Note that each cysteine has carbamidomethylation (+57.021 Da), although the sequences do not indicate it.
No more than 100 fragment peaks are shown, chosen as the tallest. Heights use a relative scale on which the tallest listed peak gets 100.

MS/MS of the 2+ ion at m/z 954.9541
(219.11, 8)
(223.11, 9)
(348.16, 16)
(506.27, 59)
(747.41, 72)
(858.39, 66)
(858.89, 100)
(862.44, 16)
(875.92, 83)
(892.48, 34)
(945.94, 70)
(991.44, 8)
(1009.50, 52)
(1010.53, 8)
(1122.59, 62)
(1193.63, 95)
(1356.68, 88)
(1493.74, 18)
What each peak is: y4 (506.27); y6 (747.41); y7 (862.44); y8 (1009.50); y9 (1122.59); y10 (1193.63); y11 (1356.68); y12 (1493.74); y14^2+ (875.92); b15-H2O^2+ (858.89); parent-H2O^2+ (945.94)
Possible identities:
1) GTPCHYALFDLQPSFR - high, 99%
Modified residues: only the fixed ones; Molecular formula: C87H125N23O24S; Monoisotopic mass: 1907.8989 Da; Backbone bonds with an ion: 9 of 15; Protein's organism: Pseudomonas putida; Stretches of unproven order: G1-T2, P3-C4, L11-Q12, P13-R16

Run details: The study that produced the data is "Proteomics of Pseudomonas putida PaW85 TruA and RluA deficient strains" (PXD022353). Origin (species): Pseudomonas putida KT2440. Recorded for this sample: strain: PaW85 (KT2440 isogenic); material: whole cells; genotype: rluA deletion; medium: M9 glucose + casamino acids; time: mid-log phase. The peptides result from digestion with trypsin. Acquisition was done on LTQ Orbitrap XL.